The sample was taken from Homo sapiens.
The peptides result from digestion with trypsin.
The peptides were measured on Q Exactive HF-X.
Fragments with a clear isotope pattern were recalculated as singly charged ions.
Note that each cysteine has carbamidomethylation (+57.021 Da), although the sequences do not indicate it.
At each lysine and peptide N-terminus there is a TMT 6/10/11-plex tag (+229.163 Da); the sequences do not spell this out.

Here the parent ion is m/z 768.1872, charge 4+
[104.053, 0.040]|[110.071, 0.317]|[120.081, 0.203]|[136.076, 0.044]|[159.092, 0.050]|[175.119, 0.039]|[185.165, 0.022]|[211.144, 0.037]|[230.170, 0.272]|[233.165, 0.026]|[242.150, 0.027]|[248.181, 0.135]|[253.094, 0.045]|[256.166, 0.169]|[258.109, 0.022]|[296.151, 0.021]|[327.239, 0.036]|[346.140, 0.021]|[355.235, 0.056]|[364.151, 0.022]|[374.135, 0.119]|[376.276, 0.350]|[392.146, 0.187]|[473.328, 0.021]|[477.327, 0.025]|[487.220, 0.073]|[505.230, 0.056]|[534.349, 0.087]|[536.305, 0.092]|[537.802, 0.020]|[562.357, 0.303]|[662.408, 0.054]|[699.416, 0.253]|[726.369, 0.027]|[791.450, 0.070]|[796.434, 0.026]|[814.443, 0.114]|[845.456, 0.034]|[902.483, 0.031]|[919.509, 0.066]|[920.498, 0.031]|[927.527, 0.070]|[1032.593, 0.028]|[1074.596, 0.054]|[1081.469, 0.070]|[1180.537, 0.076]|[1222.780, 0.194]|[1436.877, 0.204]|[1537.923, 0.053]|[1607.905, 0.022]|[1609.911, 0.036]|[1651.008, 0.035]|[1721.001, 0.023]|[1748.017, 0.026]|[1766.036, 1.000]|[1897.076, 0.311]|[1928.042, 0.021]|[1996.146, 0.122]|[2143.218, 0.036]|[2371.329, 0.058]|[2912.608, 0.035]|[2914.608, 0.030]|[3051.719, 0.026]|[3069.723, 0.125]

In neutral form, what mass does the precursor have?
3068.720 Da, calculated as (m/z − 1.00728) × 4.

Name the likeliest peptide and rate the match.
KKYDVDTLDMVFLDHWK
Match probability: 99%
Also possible: nothing close

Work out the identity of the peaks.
{"b9": 1766.036, "y1": 376.276, "immonium H": 110.071, "b10": 1897.076, "y2": 562.357, "whole tag": 230.170, "y3": 699.416, "b6": 1436.877, "immonium F": 120.081, "b4": 1222.780, "precursor": 3069.723, "b11": 1996.146, "y4": 814.443, "y5": 927.527, "b14": 2371.329, "y6": 1074.596, "b7": 1537.923, "immonium W": 159.092, "internal DH": 253.094, "immonium Y": 136.076, "immonium M": 104.053, "b12": 2143.218, "b8": 1651.008, "y4-H2O": 796.434, "b9-H2O": 1748.017, "y6^2": 537.802}

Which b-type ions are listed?
b4, b6, b7, b8, b9, b10, b11, b12 and b14.

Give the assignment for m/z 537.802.
m/z 537.802 is y6^2: the last 6 residues (FLDHWK), charge 2+.